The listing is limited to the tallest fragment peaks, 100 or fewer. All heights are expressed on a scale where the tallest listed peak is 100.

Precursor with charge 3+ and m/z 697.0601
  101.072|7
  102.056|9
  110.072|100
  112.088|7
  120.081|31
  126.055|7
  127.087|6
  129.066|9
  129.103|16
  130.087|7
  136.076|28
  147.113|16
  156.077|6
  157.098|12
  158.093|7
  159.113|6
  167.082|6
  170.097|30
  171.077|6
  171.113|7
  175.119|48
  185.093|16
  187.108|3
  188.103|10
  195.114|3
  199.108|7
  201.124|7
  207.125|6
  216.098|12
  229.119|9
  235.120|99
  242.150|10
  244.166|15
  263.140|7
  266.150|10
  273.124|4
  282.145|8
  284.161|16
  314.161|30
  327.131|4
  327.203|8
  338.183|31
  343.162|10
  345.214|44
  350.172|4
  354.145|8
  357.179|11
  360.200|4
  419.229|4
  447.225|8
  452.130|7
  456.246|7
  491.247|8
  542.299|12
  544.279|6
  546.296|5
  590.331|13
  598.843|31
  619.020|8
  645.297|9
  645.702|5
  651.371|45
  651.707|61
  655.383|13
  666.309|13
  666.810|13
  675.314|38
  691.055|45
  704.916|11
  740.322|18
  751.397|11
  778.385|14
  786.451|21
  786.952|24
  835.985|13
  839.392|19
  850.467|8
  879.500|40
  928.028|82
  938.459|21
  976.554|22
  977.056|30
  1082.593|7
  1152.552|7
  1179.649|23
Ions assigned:
mz,ion
175.119,y(1) +R
598.843,y(10)^2
655.383,y(11)^2 +L
704.916,y(12)^2 +V
786.451,y(13)^2 +Y
835.985,y(14)^2 +V
879.500,y(15)^2 +S
928.028,y(16)^2 +P
619.020,y(16)^3
976.554,y(17)^2 +P
651.371,y(17)^3
235.120,b(2) +HP
158.093,y(1)-NH3
1082.593,y(9)-NH3
1179.649,y(10)-NH3
590.331,y(10)-NH3^2
314.161,b(3)-H2O
207.125,a(2)
691.055,p-H2O^3
157.098,internal-PS-CO
159.113,internal-SV-CO
167.082,internal-PS-H2O
171.113,internal-PT-CO
185.093,internal-PS
187.108,internal-SV
195.114,internal-PP
199.108,internal-PT
201.124,internal-LS
263.140,internal-VY
266.150,internal-PSV-H2O
282.145,internal-PPS
284.161,internal-PSV
350.172,internal-SVY
447.225,internal-PSVY
544.279,internal-PPSVY
546.296,internal-PSVYV
101.072,imm Q
102.056,imm E
110.072,imm H
112.088,imm R-NH3
136.076,imm Y
651.707,y(17)^3 M+1
786.952,y(13)^2 M+1
977.056,y(17)^2 M+1
Putative IDs:
#1 HPPSVYVLPPTREQLSLR (0.99)
PTMs: none
Formula: C95H153N27O26
Calculated monoisotopic mass: 2088.1480 Da
Explained intensity: 65%
Bond coverage: 9 of 17
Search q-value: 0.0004
From protein: Ig mu chain C region (IGHM, A0A3Q2H908)
Position in protein: 454-471
Measured neutral mass: 2088.158 Da
Residues the ladder does not order: P9-L17
Likely also present: GAIDVVVGETDYR (2+, m/z 697.36): b(2) 129.066, b(3) 242.150, y(2) 338.183, b(4) 357.179, b(5) 456.246, y(6) 740.322, y(7) 839.392, y(8) 938.459, y(10) 1152.552

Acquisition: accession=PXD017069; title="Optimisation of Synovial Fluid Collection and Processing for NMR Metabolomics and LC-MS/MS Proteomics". The specimen is from Equus caballus. Methodological study optimising the collection and processing of equine synovial fluid for NMR metabolomics and LC-MS/MS proteomics. The proteomics part tests reproducibility of native synovial fluid digestion versus ProteoMiner bead enrichment, on-bead digestion, and the addition of a Lys-C pre-digestion step before trypsin, with replicate digests. Recorded for this sample: material: synovial fluid; digestion: Lys-C then trypsin. Digestion of the proteins employed trypsin. Tandem mass spectra were obtained on Q Exactive.